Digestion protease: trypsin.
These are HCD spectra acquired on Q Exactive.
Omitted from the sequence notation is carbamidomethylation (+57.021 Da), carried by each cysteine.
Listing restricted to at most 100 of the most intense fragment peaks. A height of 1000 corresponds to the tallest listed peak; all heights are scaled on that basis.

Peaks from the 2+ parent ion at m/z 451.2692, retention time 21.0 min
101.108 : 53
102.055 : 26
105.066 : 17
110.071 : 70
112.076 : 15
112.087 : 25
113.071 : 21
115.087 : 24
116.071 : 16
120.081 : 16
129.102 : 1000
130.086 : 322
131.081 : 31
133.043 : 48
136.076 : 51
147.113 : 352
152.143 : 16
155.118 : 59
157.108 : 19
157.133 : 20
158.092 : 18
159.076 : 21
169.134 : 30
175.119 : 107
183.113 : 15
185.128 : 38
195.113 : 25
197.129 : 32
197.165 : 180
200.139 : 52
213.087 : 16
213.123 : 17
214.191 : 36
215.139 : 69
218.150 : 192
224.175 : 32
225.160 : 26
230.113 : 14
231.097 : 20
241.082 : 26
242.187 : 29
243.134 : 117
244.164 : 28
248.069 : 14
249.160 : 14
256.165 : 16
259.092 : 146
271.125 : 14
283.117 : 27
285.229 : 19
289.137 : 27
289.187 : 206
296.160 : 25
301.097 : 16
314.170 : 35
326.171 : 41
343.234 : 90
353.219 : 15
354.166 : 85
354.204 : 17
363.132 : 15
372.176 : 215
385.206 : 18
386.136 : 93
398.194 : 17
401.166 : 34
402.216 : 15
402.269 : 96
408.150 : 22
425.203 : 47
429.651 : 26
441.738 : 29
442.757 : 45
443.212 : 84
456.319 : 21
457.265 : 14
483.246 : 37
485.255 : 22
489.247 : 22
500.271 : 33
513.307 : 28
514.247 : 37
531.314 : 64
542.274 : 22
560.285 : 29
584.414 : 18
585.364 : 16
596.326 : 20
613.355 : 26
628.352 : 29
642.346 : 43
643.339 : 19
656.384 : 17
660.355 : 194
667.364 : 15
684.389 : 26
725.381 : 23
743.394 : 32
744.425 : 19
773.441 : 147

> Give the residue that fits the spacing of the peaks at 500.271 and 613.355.
The residue mass of leucine or isoleucine (L/I) is 113.084, which matches the gap of 113.084.

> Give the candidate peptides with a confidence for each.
{"KIEEIAAK": "99%"}

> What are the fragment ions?
a1: 101.11
E immonium: 102.06
y1-H2O: 129.10
y1-NH3: 130.09
y1: 147.11
y2-H2O: 200.14
a2: 214.19
y2: 218.15
b2-H2O: 224.18
b2-NH3: 225.16
b2: 242.19
int IAA: 256.17
y3: 289.19
int EIA-H2O: 296.16
int EIA: 314.17
a3: 343.23
b3-H2O: 353.22
int IEE-H2O: 354.17
b3-NH3: 354.20
int IEE: 372.18
int EIAA: 385.21
y4: 402.27
prec-NH3 2+: 442.76
int EEIA: 443.21
b4-NH3: 483.25
b4: 500.27
y5-H2O: 513.31
y5: 531.31
a5: 585.36
b5-NH3: 596.33
b5: 613.36
y6-H2O: 642.35
y6: 660.36
b6-NH3: 667.36
b6: 684.39
y7: 773.44

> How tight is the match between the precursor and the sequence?
The error is -4.6 ppm, given a calculated m/z of 451.2713.

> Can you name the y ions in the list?
y1, y2, y3, y4, y5, y6 and y7.

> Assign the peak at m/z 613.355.
mz=613.355; ion=b5; description=the first 5 residues (KIEEI), charge 1+